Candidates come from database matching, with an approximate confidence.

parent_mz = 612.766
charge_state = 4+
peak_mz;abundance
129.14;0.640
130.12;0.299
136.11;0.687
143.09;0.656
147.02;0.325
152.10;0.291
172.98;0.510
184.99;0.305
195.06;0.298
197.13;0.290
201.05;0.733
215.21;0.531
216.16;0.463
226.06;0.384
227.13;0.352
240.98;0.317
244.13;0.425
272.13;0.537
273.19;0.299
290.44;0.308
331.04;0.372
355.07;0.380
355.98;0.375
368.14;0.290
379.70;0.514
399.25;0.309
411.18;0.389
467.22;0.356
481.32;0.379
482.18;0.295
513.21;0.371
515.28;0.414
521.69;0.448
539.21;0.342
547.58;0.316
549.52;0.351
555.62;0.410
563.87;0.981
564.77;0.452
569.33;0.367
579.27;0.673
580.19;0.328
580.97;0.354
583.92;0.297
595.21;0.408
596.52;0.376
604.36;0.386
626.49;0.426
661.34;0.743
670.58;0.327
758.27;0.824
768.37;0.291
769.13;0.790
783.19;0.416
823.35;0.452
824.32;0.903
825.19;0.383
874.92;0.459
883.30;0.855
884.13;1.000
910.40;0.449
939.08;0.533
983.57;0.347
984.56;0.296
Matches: unassigned

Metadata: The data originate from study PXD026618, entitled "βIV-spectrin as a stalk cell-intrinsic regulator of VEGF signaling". The biological material was derived from Mus musculus. The sample: material: endothelial cells; extract: phosphopeptide enrichment, TiO2. Data were collected on Orbitrap Fusion Lumos. The fragment scans are low resolution (about ±0.5 m/z).